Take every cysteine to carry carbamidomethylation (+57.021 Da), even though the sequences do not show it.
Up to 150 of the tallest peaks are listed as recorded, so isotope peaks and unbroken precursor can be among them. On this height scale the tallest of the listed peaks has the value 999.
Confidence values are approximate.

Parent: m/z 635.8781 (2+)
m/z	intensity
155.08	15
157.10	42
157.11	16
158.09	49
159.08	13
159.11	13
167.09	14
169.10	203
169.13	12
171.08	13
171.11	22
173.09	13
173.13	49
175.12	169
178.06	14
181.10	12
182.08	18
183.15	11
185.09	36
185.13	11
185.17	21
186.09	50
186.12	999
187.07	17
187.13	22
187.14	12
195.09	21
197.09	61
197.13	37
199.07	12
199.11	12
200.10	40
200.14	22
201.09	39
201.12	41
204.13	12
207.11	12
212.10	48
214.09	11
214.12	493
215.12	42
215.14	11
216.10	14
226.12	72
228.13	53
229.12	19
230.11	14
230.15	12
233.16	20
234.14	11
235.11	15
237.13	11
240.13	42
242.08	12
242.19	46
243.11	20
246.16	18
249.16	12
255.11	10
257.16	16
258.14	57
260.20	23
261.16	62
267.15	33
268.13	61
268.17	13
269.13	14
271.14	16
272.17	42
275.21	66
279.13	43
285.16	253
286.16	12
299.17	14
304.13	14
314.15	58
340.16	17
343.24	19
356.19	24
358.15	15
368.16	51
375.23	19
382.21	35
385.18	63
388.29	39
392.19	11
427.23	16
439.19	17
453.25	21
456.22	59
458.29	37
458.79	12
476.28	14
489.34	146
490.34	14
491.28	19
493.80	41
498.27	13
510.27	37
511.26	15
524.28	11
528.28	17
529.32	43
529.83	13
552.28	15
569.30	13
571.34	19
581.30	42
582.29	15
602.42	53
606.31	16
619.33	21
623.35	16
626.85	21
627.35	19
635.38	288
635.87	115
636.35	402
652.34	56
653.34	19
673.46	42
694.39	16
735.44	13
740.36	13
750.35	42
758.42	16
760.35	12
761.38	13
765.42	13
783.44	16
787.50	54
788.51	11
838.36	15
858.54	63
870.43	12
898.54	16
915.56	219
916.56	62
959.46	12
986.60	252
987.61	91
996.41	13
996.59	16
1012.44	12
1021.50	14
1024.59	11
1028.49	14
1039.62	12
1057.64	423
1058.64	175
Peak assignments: 275.21: y2, 388.29: y3, 489.34: y4, 602.42: y5, 673.46: y6, 787.50: y7, 858.54: y8, 915.56: y9, 458.29: y9²⁺, 986.60: y10, 493.80: y10²⁺, 1057.64: y11, 529.32: y11²⁺, 214.12: b2, 285.16: b3, 356.19: b4, 898.54: y9-NH3, 1039.62: y11-H2O, 197.09: b2-NH3, 267.15: b3-H2O, 268.13: b3-NH3, 186.12: a2, 257.16: a3, 158.09: int AN-CO, 171.11: int VA, 185.13: int AI, 186.09: int AN, 187.14: int IT-CO, 197.13: int IT-H2O, 200.10: int AAG, 215.14: int IT, 242.19: int LK, 243.11: int GAN, 271.14: int AAGA, 299.17: int NAI, 314.15: int AGAN, 343.24: int TLK, 187.13: a2 iso1, 215.12: b2 iso1, 286.16: b3 iso1, 458.79: y9²⁺ iso1, 490.34: y4 iso1, 529.83: y11²⁺ iso1, 788.51: y7 iso1, 916.56: y9 iso1, 987.61: y10 iso1, 1058.64: y11 iso1
Shortlist:
1. NVAAGANAITLKK | very high
Error: +0.9 ppm
Cleavages seen: 10 of 12
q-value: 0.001

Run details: Survey of bacterial extracellular vesicles (BEVs) in surface waters along a South Pacific Ocean transect, comparing BEV protein cargo with the cellular metaproteome across oceanic provinces (upwelling, transition, gyre, western region). Sample details: organism: marine metagenome; setting: surface seawater, about 6 m depth, South Pacific Ocean. The proteins had been digested by trypsin. MS/MS on Q Exactive HF, fragmentation by HCD.